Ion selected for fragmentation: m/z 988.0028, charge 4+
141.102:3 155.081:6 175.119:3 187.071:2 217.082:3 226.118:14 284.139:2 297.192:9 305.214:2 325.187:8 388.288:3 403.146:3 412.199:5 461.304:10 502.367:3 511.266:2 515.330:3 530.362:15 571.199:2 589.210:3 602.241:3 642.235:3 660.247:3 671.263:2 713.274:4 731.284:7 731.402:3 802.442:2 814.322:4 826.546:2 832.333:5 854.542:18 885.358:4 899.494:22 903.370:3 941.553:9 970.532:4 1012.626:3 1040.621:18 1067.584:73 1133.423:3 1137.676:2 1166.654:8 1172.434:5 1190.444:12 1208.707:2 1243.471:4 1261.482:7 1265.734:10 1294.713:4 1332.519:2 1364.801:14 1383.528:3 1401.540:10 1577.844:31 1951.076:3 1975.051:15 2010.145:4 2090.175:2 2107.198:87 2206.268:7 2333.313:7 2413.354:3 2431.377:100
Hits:
- SEGEGEAATADDGAASVPGAVPK(+304.21)PWQVPAPASEVQIR: 0.99
PTMs: a TMTpro tag on K23 | Calculated monoisotopic mass: 3947.9826 Da | Precursor error: -0.1 ppm | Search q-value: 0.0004 | From protein: BRISC and BRCA1-A complex member 1 (Babam1, Q5XIJ6) | Observed mass: 3947.982 Da
Marked peaks:
- 155.081: internal PG
- 175.119: y1
- 187.071: internal EG
- 217.082: b2
- 226.118: internal PGA
- 284.139: internal PW
- 305.214: intact tag
- 325.187: internal QVP
- 403.146: b4
- 412.199: internal PWQ
- 502.367: internal PK(+304.21)-CO
- 511.266: internal PWQV
- 515.330: y4
- 530.362: internal PK(+304.21)
- 571.199: b6-H2O
- 589.210: b6
- 642.235: b7-H2O
- 660.247: b7
- 713.274: b8-H2O
- 731.284: b8
- 731.402: y6
- 802.442: y7
- 814.322: b9-H2O
- 832.333: b9
- 854.542: internal PGAVPK(+304.21)
- 885.358: b10-H2O
- 899.494: y8
- 903.370: b10
- 941.553: internal PK(+304.21)PWQ
- 970.532: y9
- 1040.621: internal PK(+304.21)PWQV
- 1067.584: y10
- 1133.423: b12
- 1166.654: y11
- 1172.434: b13-H2O
- 1190.444: b13
- 1243.471: b14-H2O
- 1261.482: b14
- 1265.734: y21 2+
- 1294.713: y12
- 1332.519: b15
- 1401.540: b16-H2O
- 1577.844: y14
- 2010.145: y15
- 2090.175: y16-NH3
- 2107.198: y16
- 2206.268: y17
- 2413.354: y20-H2O
- 2431.377: y20

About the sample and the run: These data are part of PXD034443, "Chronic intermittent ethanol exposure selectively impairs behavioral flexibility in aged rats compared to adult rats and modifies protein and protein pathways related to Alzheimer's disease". This sample is of Rattus norvegicus origin. Experimental condition: material: hippocampus; time: young adult (8 weeks old at start); tmt mix: ethanol gavage and water gavage rats; fraction: 18. Proteins were proteolysed with trypsin. Instrument: Q Exactive HF.